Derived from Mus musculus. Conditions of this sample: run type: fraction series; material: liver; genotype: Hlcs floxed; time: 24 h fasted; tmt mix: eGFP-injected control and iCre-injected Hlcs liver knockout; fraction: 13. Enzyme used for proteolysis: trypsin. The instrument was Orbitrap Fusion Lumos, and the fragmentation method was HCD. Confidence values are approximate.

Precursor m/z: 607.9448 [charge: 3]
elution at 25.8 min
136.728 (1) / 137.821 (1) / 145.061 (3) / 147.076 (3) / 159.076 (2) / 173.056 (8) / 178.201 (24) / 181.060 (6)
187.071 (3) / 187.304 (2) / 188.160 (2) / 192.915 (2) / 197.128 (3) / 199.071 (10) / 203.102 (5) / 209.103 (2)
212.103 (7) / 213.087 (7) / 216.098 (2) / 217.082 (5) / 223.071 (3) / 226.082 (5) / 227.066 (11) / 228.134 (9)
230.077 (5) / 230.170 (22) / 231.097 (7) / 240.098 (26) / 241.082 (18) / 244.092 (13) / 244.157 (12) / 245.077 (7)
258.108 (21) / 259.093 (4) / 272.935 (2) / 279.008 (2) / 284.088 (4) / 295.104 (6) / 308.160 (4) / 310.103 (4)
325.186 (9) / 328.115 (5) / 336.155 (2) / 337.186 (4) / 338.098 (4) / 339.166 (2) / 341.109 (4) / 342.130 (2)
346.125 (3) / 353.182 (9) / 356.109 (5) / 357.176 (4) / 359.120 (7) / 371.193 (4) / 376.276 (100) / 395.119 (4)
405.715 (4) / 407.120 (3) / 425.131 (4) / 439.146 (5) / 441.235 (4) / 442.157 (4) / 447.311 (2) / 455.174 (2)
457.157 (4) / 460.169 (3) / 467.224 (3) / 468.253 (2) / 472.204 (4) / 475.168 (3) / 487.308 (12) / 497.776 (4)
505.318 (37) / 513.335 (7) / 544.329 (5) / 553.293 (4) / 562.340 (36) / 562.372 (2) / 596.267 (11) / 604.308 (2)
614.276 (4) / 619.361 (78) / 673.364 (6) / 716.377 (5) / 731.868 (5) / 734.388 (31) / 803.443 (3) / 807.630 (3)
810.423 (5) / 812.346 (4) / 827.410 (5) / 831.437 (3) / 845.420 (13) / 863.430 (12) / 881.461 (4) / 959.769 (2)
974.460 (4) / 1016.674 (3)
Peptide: EQINEDTEEDGGEK[+229.1629]
Confidence in the match: high, 99%
Molecular formula: C70[13C]4H117N18[15N]O34; Error: +0.6 ppm; Share of listed intensity explained: 75%; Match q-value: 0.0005; Protein's organism: Mus musculus; Neutral mass: 1820.813 Da; Order not fixed by the main ion series: E1-Q2, N4-E5, D6-E8
Fragment ions: internal DG-CO 145.061 | internal GE-CO 159.076 | internal DG 173.056 | internal GE 187.071 | internal DT-H2O 199.071 | internal TE-CO 203.102 | internal TE-H2O 213.087 | internal NE-CO 216.098 | internal DT 217.082 | internal NE-H2O 226.082 | internal ED-H2O 227.066 | internal IN 228.134 | internal DGG 230.077 | cleaved tag 230.170 | internal TE 231.097 | b2-H2O 240.098 | b2-NH3 241.082 | internal NE 244.092 | y2-H2O(2+) 244.157 | internal ED 245.077 | b2 258.108 | internal EE 259.093 | internal EDT-H2O 328.115 | internal INE-H2O 339.166 | internal NED-H2O 341.109 | internal EDT 346.125 | b3-H2O 353.182 | internal INE 357.176 | internal NED 359.120 | b3 371.193 | y1 376.276 | internal NEDT 460.169 | b4-H2O 467.224 | internal INED 472.204 | internal EDTE 475.168 | y2-H2O 487.308 | y2 505.318 | y3-H2O 544.329 | y3 562.340 | b5-H2O 596.267 | b5 614.276 | y4 619.361 | y5-H2O 716.377 | y5 734.388 | b7-H2O 812.346 | y6-H2O 845.420 | y6 863.430 | y7-H2O 974.460